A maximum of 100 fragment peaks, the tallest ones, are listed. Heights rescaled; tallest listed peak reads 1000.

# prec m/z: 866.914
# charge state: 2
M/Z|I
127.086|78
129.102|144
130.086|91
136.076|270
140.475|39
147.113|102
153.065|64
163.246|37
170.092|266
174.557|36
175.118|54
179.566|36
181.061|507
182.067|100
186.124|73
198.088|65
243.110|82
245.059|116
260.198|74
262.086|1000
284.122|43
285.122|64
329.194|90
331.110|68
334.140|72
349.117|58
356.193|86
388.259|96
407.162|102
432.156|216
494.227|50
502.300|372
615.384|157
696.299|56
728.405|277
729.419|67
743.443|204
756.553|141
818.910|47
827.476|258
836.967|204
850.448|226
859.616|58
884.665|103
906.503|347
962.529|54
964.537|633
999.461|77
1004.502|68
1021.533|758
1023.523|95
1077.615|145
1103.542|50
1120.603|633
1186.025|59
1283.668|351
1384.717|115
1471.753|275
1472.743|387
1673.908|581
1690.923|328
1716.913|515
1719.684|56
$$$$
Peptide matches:
#1 NM[+15.9949]STYVDYQINQLK | secure
Molecular formula: C75H117N19O26S | Observed mass: 1731.813 Da | Stretches of unproven order: N1-M2
Assignments: y1 at 147.113, y2 at 260.198, y3 at 388.259, y4 at 502.300, y5 at 615.384, y6 at 743.443, y7 at 906.503, y8 at 1021.533, y9 at 1120.603, y10 at 1283.668, y11 at 1384.717, y12 at 1471.753, b2 at 262.086, b3 at 349.117, y1-H2O at 129.102, y1-NH3 at 130.086, y8-NH3 at 1004.502, b2-CH4SO at 198.088, b2-NH3 at 245.059, b3-CH4SO at 285.122, b3-H2O at 331.110, b4-H2O at 432.156, internal-NQ at 243.110, internal-QIN at 356.193, imm. Y at 136.076

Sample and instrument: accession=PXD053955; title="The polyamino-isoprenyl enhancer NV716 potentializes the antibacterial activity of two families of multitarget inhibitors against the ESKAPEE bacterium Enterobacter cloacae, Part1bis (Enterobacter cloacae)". This one is from Enterobacter cloacae. Cells treated overnight with probe plus NV716 were bead-lysed, clicked to desthiobiotin-PEG3-azide and enriched on streptavidin. Proteins ran briefly into a NuPAGE gel and were trypsin digested. LC-MS/MS ran on a Q Exactive Plus with HCD, label-free quantification. Conditions of this sample: strain: ATCC 23355; material: cell lysate; extract: streptavidin enrichment of click-labelled proteins. The digest was prepared with trypsin. Recorded on Q Exactive Plus. Fragments with a clear isotope pattern were recalculated as singly charged ions.